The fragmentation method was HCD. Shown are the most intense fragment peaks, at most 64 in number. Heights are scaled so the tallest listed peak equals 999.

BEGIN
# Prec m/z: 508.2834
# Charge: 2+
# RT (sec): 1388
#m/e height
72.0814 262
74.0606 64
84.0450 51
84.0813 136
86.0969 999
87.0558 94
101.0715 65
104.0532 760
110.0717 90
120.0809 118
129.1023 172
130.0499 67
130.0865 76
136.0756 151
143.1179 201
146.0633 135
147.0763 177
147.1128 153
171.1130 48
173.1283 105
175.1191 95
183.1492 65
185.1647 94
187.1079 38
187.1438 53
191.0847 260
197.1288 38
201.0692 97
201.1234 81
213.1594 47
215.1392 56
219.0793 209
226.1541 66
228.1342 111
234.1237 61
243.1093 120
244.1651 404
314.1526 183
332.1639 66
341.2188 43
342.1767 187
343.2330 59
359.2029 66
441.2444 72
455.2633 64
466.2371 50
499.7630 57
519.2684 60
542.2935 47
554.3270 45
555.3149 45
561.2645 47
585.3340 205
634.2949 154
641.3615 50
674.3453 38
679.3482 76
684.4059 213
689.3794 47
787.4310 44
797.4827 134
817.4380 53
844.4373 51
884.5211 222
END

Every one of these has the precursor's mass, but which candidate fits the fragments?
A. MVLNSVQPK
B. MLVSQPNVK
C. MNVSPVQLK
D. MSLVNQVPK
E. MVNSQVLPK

D
Matching b and y ions: 3 for A, 3 for B, 3 for C, 9 for D and 3 for E.

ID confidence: 0.99
Ion assignments:
- 86.0969: L/I immonium
- 104.0532: M immonium
- 244.1651: y2
- 72.0814: V immonium
- 191.0847: a2
- 884.5211: y8
- 684.4059: y6
- 219.0793: b2
- 585.3340: y5
- 342.1767: internal VNQ
- 314.1526: b3-H2O
- 129.1023: y1-H2O
- 147.1128: y1
- 84.0813: K-NH3 immonium
- 797.4827: y7
- 243.1093: internal NQ
- 228.1342: internal QV
- 173.1283: internal SL-CO
- 201.0692: b2-H2O
- 185.1647: internal LV-CO
- 87.0558: N immonium
- 201.1234: internal SL
- 130.0865: y1-NH3
- 441.2444: internal VNQV
- 332.1639: b3
- 226.1541: y2-H2O
- 101.0715: Q immonium
- 455.2633: internal LVNQ
- 343.2330: y3
- 499.7630: precursor-NH3 2+
- 84.0450: Q-NH3 immonium
- 213.1594: internal LV
- 197.1288: internal VP